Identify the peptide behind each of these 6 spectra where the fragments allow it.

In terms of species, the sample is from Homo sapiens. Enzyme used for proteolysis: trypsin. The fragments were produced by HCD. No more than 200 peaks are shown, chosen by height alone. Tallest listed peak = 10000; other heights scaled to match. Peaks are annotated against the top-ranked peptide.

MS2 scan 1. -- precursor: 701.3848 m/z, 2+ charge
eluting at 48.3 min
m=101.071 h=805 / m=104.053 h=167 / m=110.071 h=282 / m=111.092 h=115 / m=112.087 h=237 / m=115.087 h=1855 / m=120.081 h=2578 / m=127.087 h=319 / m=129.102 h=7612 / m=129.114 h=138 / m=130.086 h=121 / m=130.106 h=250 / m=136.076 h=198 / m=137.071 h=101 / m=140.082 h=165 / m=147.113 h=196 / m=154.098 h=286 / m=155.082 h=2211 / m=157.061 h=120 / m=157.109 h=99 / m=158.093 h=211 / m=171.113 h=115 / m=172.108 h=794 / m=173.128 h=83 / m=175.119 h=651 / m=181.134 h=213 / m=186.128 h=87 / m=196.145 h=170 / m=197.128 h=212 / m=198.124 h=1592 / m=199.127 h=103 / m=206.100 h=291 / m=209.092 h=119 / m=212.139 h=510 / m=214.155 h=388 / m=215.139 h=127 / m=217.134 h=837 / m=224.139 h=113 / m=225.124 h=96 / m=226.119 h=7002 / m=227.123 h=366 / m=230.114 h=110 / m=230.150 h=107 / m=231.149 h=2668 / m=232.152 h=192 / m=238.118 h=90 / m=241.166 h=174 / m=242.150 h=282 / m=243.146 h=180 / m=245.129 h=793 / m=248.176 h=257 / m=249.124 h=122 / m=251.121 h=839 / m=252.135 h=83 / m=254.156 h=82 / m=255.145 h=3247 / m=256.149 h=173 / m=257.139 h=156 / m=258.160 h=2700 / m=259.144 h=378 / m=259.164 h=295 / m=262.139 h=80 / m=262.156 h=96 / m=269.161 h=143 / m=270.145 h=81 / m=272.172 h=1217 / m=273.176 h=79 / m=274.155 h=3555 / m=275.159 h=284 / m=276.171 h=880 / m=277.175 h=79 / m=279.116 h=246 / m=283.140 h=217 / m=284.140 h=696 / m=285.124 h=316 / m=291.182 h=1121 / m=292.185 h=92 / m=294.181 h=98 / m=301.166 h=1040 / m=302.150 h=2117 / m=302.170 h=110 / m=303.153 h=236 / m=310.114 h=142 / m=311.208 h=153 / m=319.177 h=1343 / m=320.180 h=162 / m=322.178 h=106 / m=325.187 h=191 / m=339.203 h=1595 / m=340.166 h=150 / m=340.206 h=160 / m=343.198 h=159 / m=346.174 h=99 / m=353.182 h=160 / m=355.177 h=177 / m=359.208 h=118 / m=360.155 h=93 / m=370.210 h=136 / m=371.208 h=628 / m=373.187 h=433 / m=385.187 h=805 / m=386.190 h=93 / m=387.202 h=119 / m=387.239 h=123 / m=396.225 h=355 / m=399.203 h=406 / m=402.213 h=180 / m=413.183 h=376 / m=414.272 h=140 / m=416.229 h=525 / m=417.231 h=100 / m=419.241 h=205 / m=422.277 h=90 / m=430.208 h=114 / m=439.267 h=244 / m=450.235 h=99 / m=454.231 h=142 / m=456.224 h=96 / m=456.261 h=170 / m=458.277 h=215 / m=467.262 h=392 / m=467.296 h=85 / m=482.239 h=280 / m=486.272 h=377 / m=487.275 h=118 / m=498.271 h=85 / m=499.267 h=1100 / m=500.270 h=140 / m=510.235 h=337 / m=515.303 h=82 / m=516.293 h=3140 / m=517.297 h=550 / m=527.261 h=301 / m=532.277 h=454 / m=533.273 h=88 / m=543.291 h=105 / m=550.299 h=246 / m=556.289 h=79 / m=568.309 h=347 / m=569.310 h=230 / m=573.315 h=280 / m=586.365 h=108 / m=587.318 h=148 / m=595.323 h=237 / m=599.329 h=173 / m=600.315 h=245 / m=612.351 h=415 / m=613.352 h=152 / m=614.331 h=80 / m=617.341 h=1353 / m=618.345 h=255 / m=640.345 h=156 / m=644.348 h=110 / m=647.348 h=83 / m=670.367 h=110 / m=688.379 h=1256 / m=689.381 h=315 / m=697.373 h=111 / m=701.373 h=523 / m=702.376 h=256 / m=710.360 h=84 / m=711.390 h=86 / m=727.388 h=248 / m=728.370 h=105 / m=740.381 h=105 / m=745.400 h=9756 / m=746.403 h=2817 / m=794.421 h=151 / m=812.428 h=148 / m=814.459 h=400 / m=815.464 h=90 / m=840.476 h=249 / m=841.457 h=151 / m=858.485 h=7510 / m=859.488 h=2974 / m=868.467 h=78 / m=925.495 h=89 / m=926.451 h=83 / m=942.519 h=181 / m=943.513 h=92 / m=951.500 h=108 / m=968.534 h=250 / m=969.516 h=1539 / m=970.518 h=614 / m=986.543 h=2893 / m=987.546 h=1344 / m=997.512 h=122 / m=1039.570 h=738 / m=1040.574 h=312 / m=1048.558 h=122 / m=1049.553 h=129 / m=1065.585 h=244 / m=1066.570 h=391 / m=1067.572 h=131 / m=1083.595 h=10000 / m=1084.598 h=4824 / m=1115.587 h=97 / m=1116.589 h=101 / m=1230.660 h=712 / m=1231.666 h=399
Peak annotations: 175.12 -> y1 +R; 272.17 -> y2 +P; 419.24 -> y3 +F; 516.29 -> y4 +P; 617.34 -> y5 +T; 688.38 -> y6 +A; 745.40 -> y7 +G; 858.49 -> y8 +L; 986.54 -> y9 +Q; 1083.60 -> y10 +P; 1230.66 -> y11 +F; 172.11 -> b1 +[Carbamyl]-K; 319.18 -> b2 +F; 416.23 -> b3 +P; 614.33 -> b11^2; 157.11 -> y1-H2O; 158.09 -> y1-NH3; 255.15 -> y2-NH3; 402.21 -> y3-NH3; 499.27 -> y4-NH3; 599.33 -> y5-H2O; 600.32 -> y5-NH3; 670.37 -> y6-H2O; 727.39 -> y7-H2O; 728.37 -> y7-NH3; 840.48 -> y8-H2O; 841.46 -> y8-NH3; 968.53 -> y9-H2O; 969.52 -> y9-NH3; 1065.59 -> y10-H2O; 1066.57 -> y10-NH3; 301.17 -> b2-H2O; 302.15 -> b2-NH3; 399.20 -> b3-NH3; 527.26 -> b4-NH3; 640.35 -> b5-NH3; 697.37 -> b6-NH3; 868.47 -> b8-H2O; 291.18 -> a2; 171.11 -> internal LG; 198.12 -> internal PQ-CO; 214.16 -> internal QL-CO; 217.13 -> internal FP-CO; 226.12 -> internal PQ; 230.11 -> internal GAT; 242.15 -> internal QL; 245.13 -> internal FP; 252.14 -> internal ATP-H2O; 270.15 -> internal ATP; 339.20 -> internal PQL; 343.20 -> internal LGAT; 346.17 -> internal TPF; 370.21 -> internal QLGA; 373.19 -> internal FPQ; 396.23 -> internal PQLG; 467.26 -> internal PQLGA; 486.27 -> internal FPQL; 568.31 -> internal PQLGAT; 101.07 -> immonium Q; 112.09 -> immonium R-NH3; 120.08 -> immonium F; 129.11 -> immonium R; 199.13 -> internal PQ-CO 13C; 227.12 -> internal PQ 13C; 256.15 -> y2-NH3 13C; 273.18 -> y2 13C; 292.19 -> a2 13C; 302.17 -> b2-H2O 13C; 303.15 -> b2-NH3 13C; 320.18 -> b2 13C; 340.21 -> internal PQL 13C; 417.23 -> b3 13C; 487.28 -> internal FPQL 13C; 500.27 -> y4-NH3 13C; 517.30 -> y4 13C; 569.31 -> internal PQLGAT 13C; 618.35 -> y5 13C; 689.38 -> y6 13C; 746.40 -> y7 13C; 859.49 -> y8 13C; 970.52 -> y9-NH3 13C; 987.55 -> y9 13C; 1067.57 -> y10-NH3 13C; 1084.60 -> y10 13C; 1231.67 -> y11 13C
Interpretation: [Carbamyl]-KFPQLGATPFPR - 99%
Chemical formula: C66H100N18O16
Residues whose order the peaks leave open: none

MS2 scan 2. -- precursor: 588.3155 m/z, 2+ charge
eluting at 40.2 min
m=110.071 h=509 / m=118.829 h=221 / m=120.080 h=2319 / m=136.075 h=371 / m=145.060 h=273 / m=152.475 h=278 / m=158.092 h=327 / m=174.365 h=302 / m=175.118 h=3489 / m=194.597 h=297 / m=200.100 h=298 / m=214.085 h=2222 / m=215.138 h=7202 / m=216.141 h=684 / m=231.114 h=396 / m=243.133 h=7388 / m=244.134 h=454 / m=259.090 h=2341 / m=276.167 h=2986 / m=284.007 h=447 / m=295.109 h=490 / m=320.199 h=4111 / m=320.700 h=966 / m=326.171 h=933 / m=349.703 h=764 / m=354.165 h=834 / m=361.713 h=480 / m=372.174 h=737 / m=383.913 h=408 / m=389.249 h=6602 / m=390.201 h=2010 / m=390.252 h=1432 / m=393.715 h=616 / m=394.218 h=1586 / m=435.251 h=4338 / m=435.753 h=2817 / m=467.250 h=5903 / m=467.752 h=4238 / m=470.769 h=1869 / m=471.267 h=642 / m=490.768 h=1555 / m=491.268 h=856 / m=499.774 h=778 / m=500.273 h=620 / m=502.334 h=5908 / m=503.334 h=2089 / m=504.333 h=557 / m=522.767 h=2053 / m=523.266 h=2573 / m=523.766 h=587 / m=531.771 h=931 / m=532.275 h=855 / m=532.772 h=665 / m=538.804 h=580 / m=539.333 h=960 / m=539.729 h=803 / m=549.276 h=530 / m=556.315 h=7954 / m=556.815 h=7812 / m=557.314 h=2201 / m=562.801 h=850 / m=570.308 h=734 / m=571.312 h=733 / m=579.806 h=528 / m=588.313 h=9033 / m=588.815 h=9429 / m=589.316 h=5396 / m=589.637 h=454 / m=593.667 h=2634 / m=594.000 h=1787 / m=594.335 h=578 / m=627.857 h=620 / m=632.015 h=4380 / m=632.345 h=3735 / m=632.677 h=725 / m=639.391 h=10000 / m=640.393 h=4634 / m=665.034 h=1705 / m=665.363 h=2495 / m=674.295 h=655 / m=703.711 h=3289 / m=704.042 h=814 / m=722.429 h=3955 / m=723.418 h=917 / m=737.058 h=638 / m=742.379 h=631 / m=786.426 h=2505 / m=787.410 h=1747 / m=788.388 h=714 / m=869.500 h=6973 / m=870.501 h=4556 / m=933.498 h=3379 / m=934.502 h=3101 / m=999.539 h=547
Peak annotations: 175.12 -> y1 +R; 276.17 -> y2 +T; 389.25 -> y3 +L; 502.33 -> y4 +I; 639.39 -> y5 +H; 320.20 -> y5^2; 786.43 -> y6 +M[Oxidation]; 393.72 -> y6^2; 933.50 -> y7 +F; 467.25 -> y7^2; 531.77 -> y8^2 +E; 243.13 -> b2 +LE; 390.20 -> b3 +F; 674.30 -> b5 +M[Oxidation]H; 158.09 -> y1-NH3; 722.43 -> y6-CH4SO; 869.50 -> y7-CH4SO; 435.25 -> y7-CH4SO^2; 499.77 -> y8-CH4SO^2; 522.77 -> y8-H2O^2; 215.14 -> a2; 556.32 -> parent-CH4SO^2; 579.81 -> parent-NH3^2; 588.31 -> parent^2; 295.11 -> internal FM[Oxidation]; 110.07 -> immonium H; 120.08 -> immonium F; 216.14 -> a2 13C; 244.13 -> b2 13C; 320.70 -> y5^2 13C; 390.25 -> y3 13C; 435.75 -> y7-CH4SO^2 13C; 467.75 -> y7^2 13C; 500.27 -> y8-CH4SO^2 13C; 503.33 -> y4 13C; 504.33 -> y4 13C2; 523.27 -> y8-H2O^2 13C; 523.77 -> y8-H2O^2 13C2; 532.28 -> y8^2 13C; 532.77 -> y8^2 13C2; 556.82 -> parent-CH4SO^2 13C; 557.31 -> parent-CH4SO^2 13C2; 588.82 -> parent^2 13C; 589.32 -> parent^2 13C2; 640.39 -> y5 13C; 870.50 -> y7-CH4SO 13C; 934.50 -> y7 13C
Interpretation: LEFM[Oxidation]HILTR - 99%
Chemical formula: C53H86N14O14S
Residues whose order the peaks leave open: none

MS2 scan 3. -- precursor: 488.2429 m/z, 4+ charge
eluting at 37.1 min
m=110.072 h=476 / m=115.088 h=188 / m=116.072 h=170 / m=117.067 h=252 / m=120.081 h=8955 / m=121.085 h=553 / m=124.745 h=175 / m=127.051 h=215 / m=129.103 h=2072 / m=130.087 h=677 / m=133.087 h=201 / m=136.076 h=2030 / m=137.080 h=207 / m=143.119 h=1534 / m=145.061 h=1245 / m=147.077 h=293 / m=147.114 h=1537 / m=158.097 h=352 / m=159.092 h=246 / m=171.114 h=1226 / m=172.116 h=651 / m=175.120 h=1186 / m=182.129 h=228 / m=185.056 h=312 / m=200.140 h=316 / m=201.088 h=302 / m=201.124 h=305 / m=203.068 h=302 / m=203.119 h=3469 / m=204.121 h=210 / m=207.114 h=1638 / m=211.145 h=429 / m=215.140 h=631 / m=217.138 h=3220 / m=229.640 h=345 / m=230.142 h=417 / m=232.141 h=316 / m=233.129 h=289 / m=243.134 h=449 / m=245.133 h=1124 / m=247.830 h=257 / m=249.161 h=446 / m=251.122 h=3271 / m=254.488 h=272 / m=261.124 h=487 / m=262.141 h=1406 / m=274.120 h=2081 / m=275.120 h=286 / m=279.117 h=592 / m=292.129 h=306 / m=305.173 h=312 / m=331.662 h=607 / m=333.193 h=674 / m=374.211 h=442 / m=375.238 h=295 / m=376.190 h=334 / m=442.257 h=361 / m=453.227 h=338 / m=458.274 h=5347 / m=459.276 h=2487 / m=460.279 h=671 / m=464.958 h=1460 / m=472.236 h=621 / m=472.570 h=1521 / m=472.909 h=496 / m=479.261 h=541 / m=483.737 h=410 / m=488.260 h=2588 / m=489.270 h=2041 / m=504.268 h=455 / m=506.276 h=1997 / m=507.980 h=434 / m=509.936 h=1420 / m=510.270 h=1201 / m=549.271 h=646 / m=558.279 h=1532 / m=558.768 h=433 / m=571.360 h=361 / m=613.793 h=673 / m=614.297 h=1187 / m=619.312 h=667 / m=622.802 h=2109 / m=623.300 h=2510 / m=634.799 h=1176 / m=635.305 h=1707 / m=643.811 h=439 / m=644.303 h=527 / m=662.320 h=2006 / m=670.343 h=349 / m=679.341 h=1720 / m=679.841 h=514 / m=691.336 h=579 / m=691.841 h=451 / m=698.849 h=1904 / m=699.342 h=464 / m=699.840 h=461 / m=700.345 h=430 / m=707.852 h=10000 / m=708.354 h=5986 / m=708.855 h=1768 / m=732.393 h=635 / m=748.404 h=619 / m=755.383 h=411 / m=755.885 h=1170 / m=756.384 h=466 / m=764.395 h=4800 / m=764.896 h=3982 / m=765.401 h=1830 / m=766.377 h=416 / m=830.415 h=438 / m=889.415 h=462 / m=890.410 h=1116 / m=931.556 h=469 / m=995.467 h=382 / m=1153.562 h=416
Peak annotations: 147.11 -> y1 +K; 262.14 -> y2 +D; 558.28 -> y9^2; 622.80 -> y10^2 +E; 679.34 -> y11^2 +L; 453.23 -> y11^3; 707.85 -> y12^2 +G; 472.24 -> y12^3; 764.40 -> y13^2 +L; 509.94 -> y13^3; 145.06 -> b2 +GS; 292.13 -> b3 +F; 129.10 -> y1-H2O; 130.09 -> y1-NH3; 549.27 -> y9-H2O^2; 613.79 -> y10-H2O^2; 670.34 -> y11-H2O^2; 698.85 -> y12-H2O^2; 699.34 -> y12-NH3^2; 755.38 -> y13-H2O^2; 755.89 -> y13-NH3^2; 127.05 -> b2-H2O; 274.12 -> b3-H2O; 117.07 -> a2; 483.74 -> parent-H2O^4; 143.12 -> internal LG-CO; 171.11 -> internal LG; 215.14 -> internal LE-CO; 217.14 -> internal ML-CO; 243.13 -> internal LE; 245.13 -> internal ML; 251.12 -> internal FM-CO; 279.12 -> internal FM; 110.07 -> immonium H; 120.08 -> immonium F; 121.09 -> immonium F 13C; 510.27 -> y13^3 13C; 623.30 -> y10^2 13C; 679.84 -> y11^2 13C; 699.84 -> y12-NH3^2 13C; 700.35 -> y12-NH3^2 13C2; 708.35 -> y12^2 13C; 708.86 -> y12^2 13C2; 756.38 -> y13-NH3^2 13C; 764.90 -> y13^2 13C; 765.40 -> y13^2 13C2
Interpretation: GSFMLGLETHDRKSEDK - 99%
Chemical formula: C82H132N24O29S
Residues whose order the peaks leave open: G1-S2, T9-E15

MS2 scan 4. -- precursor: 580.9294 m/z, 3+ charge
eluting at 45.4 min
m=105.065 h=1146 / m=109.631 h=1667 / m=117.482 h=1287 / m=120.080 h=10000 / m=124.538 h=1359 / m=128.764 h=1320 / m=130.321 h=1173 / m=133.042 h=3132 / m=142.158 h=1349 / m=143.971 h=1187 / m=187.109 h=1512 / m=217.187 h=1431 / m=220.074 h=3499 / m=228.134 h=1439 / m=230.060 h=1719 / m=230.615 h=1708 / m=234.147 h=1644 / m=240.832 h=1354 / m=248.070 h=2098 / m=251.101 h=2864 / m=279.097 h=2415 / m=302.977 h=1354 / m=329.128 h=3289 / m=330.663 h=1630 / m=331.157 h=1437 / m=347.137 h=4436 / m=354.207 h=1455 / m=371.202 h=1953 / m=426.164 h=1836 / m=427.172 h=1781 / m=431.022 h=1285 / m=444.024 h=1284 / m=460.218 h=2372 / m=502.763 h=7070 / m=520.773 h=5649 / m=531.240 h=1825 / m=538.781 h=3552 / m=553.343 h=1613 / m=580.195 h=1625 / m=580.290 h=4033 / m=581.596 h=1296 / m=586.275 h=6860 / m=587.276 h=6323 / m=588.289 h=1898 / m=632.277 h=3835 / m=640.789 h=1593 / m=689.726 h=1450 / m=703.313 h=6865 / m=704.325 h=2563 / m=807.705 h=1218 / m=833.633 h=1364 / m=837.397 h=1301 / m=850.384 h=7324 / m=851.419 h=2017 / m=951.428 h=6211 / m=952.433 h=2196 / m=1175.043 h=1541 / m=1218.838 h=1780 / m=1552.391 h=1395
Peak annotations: 234.15 -> y2 +SK; 371.20 -> y3 +H; 531.24 -> y4 +C[Carbamidomethyl]; 632.28 -> y5 +T; 703.31 -> y6 +A; 850.38 -> y7 +F; 951.43 -> y8 +T; 640.79 -> y11^2 +NSQ; 248.07 -> b2 +C[Carbamidomethyl]S; 347.14 -> b3 +V; 460.22 -> b4 +I; 230.06 -> b2-H2O; 329.13 -> b3-H2O; 133.04 -> a1; 220.07 -> a2; 228.13 -> internal IN; 120.08 -> immonium F; 952.43 -> y8 13C
Interpretation: C[Carbamidomethyl]SVINSQTFATC[Carbamidomethyl]HSK with an M+1 precursor - 80%; C[Carbamidomethyl]SVIN[Deamidated]SQTFATC[Carbamidomethyl]HSK - 5%

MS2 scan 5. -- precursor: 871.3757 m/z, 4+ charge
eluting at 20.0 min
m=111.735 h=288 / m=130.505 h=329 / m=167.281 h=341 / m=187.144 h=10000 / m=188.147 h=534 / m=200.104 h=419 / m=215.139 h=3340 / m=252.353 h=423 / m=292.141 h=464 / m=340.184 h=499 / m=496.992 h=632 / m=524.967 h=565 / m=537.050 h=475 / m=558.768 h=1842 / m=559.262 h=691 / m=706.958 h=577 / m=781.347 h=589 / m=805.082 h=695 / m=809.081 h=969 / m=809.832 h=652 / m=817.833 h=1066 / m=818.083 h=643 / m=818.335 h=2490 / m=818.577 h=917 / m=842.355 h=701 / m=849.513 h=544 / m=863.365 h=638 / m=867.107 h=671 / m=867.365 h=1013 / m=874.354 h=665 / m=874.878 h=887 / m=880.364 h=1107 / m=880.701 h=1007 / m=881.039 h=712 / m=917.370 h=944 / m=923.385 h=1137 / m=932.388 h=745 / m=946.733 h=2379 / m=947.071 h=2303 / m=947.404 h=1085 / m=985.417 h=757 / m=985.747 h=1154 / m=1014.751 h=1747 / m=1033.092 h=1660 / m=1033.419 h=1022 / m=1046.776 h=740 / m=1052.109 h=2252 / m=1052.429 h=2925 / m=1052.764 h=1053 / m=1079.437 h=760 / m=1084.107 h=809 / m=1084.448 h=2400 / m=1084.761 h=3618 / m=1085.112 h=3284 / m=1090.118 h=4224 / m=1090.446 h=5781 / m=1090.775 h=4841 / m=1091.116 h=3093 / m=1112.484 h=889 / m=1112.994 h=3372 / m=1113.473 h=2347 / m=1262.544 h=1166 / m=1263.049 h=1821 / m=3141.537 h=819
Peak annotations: 558.77 -> y10^2; 781.35 -> y14^2; 1112.48 -> y20^2; 215.14 -> b2 +TL; 1052.43 -> b21-H2O^2; 187.14 -> a2; 188.15 -> a2 13C; 1112.99 -> y20^2 13C
Interpretation: TLNGGSDAQDGNQPQHNGESNEDSKDNHEASTK with an M+1 precursor - 35%; TLN[Deamidated]GGSDAQDGNQPQHNGESNEDSKDNHEASTK - 10%; TLNGGSDAQDGN[Deamidated]QPQHNGESNEDSKDNHEASTK - 5%

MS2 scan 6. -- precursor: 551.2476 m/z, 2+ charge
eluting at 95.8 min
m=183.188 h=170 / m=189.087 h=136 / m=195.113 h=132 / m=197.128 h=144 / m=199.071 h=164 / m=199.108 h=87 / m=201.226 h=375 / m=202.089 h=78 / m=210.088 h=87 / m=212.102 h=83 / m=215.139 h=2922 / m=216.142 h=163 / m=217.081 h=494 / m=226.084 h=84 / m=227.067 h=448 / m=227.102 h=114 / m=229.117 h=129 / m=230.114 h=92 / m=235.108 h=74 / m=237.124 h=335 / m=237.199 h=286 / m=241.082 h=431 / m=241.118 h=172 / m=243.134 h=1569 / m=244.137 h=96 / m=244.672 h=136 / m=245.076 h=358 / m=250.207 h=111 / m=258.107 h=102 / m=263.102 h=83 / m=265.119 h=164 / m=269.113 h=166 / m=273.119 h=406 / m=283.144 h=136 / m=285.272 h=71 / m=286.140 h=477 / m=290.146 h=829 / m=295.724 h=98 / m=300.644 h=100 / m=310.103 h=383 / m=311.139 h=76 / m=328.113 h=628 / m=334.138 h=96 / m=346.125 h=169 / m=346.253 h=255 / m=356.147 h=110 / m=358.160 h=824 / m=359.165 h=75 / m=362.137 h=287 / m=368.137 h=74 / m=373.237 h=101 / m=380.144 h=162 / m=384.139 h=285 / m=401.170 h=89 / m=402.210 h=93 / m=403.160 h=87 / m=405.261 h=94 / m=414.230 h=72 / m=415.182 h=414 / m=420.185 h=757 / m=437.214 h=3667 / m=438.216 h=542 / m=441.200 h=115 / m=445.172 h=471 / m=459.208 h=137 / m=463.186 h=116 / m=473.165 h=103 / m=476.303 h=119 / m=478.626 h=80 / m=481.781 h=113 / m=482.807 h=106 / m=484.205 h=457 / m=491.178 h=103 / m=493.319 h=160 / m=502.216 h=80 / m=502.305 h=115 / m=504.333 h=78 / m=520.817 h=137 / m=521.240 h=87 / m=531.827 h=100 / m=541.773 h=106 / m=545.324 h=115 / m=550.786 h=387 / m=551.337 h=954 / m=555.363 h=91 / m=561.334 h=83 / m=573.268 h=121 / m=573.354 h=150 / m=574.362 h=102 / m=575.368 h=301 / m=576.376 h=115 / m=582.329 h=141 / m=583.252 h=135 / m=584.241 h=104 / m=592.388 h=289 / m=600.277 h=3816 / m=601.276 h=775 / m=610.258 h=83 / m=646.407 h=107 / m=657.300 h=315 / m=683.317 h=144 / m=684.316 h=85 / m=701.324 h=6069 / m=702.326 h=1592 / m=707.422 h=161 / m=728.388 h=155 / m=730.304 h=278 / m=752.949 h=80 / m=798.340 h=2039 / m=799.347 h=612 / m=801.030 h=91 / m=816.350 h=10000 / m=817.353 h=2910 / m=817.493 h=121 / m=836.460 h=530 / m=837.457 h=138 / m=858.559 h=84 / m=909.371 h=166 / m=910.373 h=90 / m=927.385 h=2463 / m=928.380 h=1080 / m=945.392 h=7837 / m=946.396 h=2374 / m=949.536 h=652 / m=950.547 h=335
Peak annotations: 290.15 -> y2 +DR; 437.21 -> y3 +F; 600.28 -> y4 +Y; 300.64 -> y4^2; 701.32 -> y5 +T; 816.35 -> y6 +D; 945.39 -> y7 +E; 286.14 -> b2 +[Carbamyl]-LE; 401.17 -> b3 +D; 502.22 -> b4 +T; 273.12 -> y2-NH3; 420.19 -> y3-NH3; 583.25 -> y4-NH3; 683.32 -> y5-H2O; 798.34 -> y6-H2O; 484.21 -> b4-H2O; 189.09 -> internal DT-CO; 199.07 -> internal DT-H2O; 217.08 -> internal DT; 227.07 -> internal ED-H2O; 235.11 -> internal FD-CO; 237.12 -> internal TY-CO; 245.08 -> internal ED; 263.10 -> internal FD; 265.12 -> internal TY; 283.14 -> internal YF-CO; 311.14 -> internal YF; 328.11 -> internal EDT-H2O; 346.13 -> internal EDT; 362.14 -> internal DTY-H2O; 380.14 -> internal DTY; 438.22 -> y3 13C; 601.28 -> y4 13C; 684.32 -> y5-H2O 13C; 702.33 -> y5 13C; 799.35 -> y6-H2O 13C; 817.35 -> y6 13C; 946.40 -> y7 13C
Interpretation: [Carbamyl]-LEDTYFDR - 99%
Chemical formula: C48H68N12O18
Residues whose order the peaks leave open: D7-R8